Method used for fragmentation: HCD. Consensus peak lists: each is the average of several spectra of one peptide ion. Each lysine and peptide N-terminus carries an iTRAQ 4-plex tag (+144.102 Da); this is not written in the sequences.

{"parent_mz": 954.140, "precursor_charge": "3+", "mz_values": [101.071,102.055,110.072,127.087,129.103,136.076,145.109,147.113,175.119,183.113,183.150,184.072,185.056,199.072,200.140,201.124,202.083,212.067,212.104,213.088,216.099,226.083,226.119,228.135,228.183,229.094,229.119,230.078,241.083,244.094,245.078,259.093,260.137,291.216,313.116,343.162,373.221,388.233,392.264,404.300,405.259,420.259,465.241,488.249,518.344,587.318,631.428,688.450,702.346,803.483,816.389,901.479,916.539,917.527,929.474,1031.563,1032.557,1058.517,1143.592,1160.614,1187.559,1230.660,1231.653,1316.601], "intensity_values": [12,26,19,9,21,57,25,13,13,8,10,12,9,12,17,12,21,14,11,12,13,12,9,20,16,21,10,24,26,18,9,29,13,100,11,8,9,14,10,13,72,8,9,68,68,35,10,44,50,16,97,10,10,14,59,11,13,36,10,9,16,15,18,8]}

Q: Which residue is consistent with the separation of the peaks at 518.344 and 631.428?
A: The gap comes to 113.084. The residue that fits is leucine or isoleucine (L/I), residue mass 113.084.

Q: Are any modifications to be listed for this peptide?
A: No, none to report.

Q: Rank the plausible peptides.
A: DLDVDNIEEESNIAQDNNGILNK (prob. 0.99)

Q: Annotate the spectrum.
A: [(101.071, "imm(Q)"), (102.055, "imm(E)"), (145.109, "intact tag"), (184.072, "int(SN-18)"), (200.140, "int(NI-28)"), (201.124, "int(LD-28)"), (202.083, "int(SN)"), (216.099, "int(QD-28)"), (228.135, "int(NI)"), (229.094, "int(NN)"), (229.119, "int(LD)"), (230.078, "int(DN)"), (241.083, "int(EE-18)"), (244.094, "int(QD)"), (259.093, "int(EE)"), (260.137, "b1"), (291.216, "y1"), (343.162, "int(DNI)"), (373.221, "b2"), (388.233, "y2-17"), (405.259, "y2"), (488.249, "b3"), (518.344, "y3"), (587.318, "b4"), (631.428, "y4"), (688.450, "y5"), (702.346, "b5"), (816.389, "b6"), (901.479, "a7"), (916.539, "y7"), (929.474, "b7"), (1031.563, "y8"), (1032.557, "y8 13C"), (1058.517, "b8"), (1187.559, "b9"), (1230.660, "y10"), (1231.653, "y10 13C"), (1316.601, "b10")]